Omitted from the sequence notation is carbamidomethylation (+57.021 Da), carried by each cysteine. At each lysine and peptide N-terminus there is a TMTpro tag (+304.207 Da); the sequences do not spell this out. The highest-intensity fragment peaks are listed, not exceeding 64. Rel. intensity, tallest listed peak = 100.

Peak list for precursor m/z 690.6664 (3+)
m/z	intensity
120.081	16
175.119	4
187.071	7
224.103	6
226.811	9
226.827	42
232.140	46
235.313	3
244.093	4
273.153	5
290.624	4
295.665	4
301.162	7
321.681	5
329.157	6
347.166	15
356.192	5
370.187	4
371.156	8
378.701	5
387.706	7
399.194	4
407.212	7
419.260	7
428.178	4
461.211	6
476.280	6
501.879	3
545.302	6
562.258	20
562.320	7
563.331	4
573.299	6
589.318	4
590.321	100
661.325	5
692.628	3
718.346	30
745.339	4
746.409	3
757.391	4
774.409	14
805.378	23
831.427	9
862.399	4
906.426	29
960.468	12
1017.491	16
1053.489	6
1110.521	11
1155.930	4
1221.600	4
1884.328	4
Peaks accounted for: 175.119 (y1); 232.140 (y2); 347.166 (y3); 461.211 (y4); 562.258 (y5); 661.325 (y6); 718.346 (y7); 805.378 (y8); 906.426 (y9); 1053.489 (y10); 1110.521 (y11); 419.260 (b1); 476.280 (b2); 590.321 (b3); 774.409 (b5); 831.427 (b6); 960.468 (b7); 1017.491 (b8); 329.157 (y3-H2O); 573.299 (b3-NH3); 562.320 (a3); 746.409 (a5); 187.071 (GE internal); 244.093 (GEG internal); 371.156 (PSGE internal); 428.178 (PSGEG internal); 120.081 (imm. F)
Likeliest peptide: NGNPSGEGFTSGVTNN[Deamidated]GR [high]
Modified residues: deamidation on N16; Elemental formula: C78[13C]7H133N25[15N]2O33; Precursor error: +1.9 ppm; Cleavages seen: 16 of 17; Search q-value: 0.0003

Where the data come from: Cleaved with trypsin. Source instrument: Orbitrap Fusion Lumos.